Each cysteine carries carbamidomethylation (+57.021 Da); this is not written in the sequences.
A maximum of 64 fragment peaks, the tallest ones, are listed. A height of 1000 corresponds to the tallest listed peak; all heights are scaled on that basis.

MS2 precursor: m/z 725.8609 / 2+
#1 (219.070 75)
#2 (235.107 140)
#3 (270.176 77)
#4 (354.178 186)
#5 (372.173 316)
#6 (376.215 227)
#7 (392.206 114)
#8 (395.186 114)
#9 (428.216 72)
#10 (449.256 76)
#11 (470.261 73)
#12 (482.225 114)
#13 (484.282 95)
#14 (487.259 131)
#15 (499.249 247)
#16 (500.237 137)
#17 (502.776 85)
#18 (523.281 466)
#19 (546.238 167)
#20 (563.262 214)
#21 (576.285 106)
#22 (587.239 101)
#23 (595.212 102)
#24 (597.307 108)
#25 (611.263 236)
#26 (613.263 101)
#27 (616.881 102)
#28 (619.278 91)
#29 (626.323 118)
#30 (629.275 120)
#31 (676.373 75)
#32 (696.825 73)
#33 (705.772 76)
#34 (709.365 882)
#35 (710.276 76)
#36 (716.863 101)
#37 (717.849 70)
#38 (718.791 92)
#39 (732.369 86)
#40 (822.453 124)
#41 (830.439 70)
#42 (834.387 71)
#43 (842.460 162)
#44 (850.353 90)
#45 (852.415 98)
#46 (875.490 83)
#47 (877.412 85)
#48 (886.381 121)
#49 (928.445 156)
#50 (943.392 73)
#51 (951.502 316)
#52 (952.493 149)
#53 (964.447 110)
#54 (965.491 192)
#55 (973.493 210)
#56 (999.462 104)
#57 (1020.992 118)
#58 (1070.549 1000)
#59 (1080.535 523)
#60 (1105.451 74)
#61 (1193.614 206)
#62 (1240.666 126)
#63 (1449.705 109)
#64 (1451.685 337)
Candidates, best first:
- EQLEEIWFTQK [99%]
Matched intensity: 40%; Cleavages seen: 7 of 10; Protein: RIB43A-like with coiled-coils protein 2 (Ribc2, Q9D4Q1); Observed mass: 1449.707 Da; Order not shown by the fragments: E1-Q2, T9-K11
Explained peaks: 709.37 -> y5; 1080.54 -> y8; 523.28 -> y4; 372.17 -> int. LEE; 951.50 -> y7; 611.26 -> b5-H2O; 376.22 -> y3; 563.26 -> int. WFTQ; 1193.61 -> y9; 928.45 -> b7; 500.24 -> b4; 822.45 -> y6; 629.28 -> b5; 482.23 -> b4-H2O; 597.31 -> y9++; 716.86 -> prec-H2O++

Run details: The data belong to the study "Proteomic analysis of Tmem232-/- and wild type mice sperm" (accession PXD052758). Species: Mus musculus. Sample details: material: sperm from caudal epididymis; time: 8 weeks old; multiplexed genotypes: Tmem232 knockout and wild type. Proteolysis was carried out with trypsin. Measured on timsTOF Pro. Note that fragments of known charge are reported as if singly charged.